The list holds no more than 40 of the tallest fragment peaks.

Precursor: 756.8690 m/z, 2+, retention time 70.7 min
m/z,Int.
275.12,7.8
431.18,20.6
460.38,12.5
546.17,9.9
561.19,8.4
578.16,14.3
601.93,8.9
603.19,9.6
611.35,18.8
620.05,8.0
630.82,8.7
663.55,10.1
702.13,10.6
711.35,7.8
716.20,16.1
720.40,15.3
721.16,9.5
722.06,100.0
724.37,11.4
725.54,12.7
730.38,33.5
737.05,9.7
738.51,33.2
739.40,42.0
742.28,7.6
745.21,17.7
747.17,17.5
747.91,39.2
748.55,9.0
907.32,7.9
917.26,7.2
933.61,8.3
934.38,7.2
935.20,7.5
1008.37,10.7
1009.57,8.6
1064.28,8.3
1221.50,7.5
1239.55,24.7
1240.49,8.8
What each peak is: y3 275.12, y5 431.18, y6-NH3 561.19, y6 or a6 578.16, y13-H2O++ 611.35, precursor-H2O++ 747.91, b9-H2O 917.26, b9 935.20, y10 1008.37, b10-H2O 1064.28, y13-H2O 1221.50, y13 1239.55, y13 isotope 1240.49
Peptide matches:
- WSSGSTDTLFGVGAK (0.99)
Modifications: none
Formula: C67H101N17O23
Error: -1.4 ppm
Backbone bonds with an ion: 5 of 14
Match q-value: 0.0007
Observed mass: 1511.723 Da
Residues whose order the peaks leave open: W1-S2, S3-S5, T6-L9, G11-V12, G13-K15

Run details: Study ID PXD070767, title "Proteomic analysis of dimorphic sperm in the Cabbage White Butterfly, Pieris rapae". The analysed material came from Pieris rapae rapae. The study characterizes the sperm proteome of the Cabbage White butterfly, comparing fertilizing eupyrene sperm with anucleate apyrene sperm. Sperm morphs were separated by panning from wild-caught adult males, pooled three males per biological replicate (six per morph), and analyzed label-free with technical replicates. Experimental condition: health: wild-caught adult male. Proteolytic enzyme: trypsin. How were the spectra acquired? On Orbitrap Fusion Lumos, using CID. Fragments were measured at unit resolution, so match them within 0.5 m/z.